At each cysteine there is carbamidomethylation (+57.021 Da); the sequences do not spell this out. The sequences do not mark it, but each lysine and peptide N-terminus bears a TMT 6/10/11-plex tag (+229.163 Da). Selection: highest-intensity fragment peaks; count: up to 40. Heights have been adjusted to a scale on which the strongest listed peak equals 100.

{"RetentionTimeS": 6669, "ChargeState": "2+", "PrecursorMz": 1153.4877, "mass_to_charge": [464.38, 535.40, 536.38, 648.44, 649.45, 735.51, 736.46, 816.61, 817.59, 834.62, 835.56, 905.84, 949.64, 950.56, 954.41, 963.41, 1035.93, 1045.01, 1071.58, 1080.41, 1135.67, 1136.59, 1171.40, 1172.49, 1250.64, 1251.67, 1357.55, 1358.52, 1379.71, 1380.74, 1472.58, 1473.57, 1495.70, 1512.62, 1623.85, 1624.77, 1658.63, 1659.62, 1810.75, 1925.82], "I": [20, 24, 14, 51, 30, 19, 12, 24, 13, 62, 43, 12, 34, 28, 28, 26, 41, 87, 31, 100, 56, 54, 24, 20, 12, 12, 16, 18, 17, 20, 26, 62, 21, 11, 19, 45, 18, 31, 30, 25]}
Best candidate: YAALSVDGEDEN(+0.98)EGEDYAE (prob. 90%)
Elemental formula: C94[13C]4H141N20[15N]O43
Monoisotopic mass: 2304.9597 Da
Matched intensity: 42%
Bonds covered: 10 of 18
Protein match: Eukaryotic translation initiation factor 4B (EIF4B, P23588)
Taxon: Homo sapiens
Precursor neutral mass: 2304.961 Da
Marked peaks: 1171.40 [y10] | 1357.55 [y12] | 1472.58 [y13] | 1658.63 [y15] | 464.38 [b2] | 535.40 [b3] | 648.44 [b4] | 735.51 [b5] | 834.62 [b6] | 949.64 [b7] | 1135.67 [b9] | 1250.64 [b10] | 1379.71 [b11] | 1623.85 [b13] | 816.61 [b6-H2O] | 736.46 [b5 isotope] | 817.59 [b6-H2O isotope] | 835.56 [b6 isotope] | 1172.49 [y10 isotope] | 1251.67 [b10 isotope]

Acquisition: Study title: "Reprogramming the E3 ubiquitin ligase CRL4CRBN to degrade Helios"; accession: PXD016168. Species of origin: Homo sapiens. Sample details: run type: fraction series; strain: Jurkat; material: cells; health: T-cell acute lymphoblastic leukemia cell line; time: 4 hours; tmt channels: vehicle (DMSO) x3, ALV1 1 µM, ALV2 1 µM; fraction: 13. Digested with trypsin. Fragment spectra were generated by CID and measured on Orbitrap Fusion Lumos. MS2 resolution: low (0.5 m/z tolerance).